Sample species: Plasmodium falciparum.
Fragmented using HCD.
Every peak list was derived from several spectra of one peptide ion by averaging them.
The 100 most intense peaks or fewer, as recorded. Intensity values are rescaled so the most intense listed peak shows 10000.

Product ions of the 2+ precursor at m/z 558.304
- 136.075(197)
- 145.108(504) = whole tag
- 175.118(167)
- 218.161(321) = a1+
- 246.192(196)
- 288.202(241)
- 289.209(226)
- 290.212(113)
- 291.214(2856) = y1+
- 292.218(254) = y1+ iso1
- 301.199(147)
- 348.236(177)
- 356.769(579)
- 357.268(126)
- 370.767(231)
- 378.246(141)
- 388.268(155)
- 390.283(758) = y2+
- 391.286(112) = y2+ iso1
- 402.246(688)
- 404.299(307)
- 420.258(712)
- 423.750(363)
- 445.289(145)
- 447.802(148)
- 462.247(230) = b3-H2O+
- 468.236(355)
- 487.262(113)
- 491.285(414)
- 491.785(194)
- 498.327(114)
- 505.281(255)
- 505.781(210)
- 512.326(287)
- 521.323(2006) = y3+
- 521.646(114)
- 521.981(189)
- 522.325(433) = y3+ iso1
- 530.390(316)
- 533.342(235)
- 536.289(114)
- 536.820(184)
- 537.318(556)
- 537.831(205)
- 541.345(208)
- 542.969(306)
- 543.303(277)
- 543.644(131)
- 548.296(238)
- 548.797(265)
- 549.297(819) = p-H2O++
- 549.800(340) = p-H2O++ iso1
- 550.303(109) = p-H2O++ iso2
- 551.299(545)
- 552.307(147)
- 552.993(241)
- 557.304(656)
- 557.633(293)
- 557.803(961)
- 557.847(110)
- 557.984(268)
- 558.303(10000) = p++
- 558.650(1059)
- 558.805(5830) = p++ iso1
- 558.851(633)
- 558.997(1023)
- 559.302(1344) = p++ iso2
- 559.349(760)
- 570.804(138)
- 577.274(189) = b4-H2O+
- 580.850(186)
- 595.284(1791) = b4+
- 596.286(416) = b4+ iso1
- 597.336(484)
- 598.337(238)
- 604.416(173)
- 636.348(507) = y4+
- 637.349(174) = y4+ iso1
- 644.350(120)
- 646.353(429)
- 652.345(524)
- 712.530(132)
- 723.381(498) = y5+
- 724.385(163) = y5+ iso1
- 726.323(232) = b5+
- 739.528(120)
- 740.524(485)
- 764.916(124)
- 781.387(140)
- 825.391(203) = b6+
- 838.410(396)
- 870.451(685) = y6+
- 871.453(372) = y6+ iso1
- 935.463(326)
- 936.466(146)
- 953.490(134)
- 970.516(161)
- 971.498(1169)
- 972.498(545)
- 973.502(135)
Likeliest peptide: [+144.1021]-TFSDMVK[+144.1021], 0.99
Modifications: an iTRAQ 4-plex tag on the N-terminus and an iTRAQ 4-plex tag on K7
Theoretical neutral mass: 1114.5936 Da
Matched intensity: 57%
Bond coverage: 6 of 6
Residues the ladder does not order: none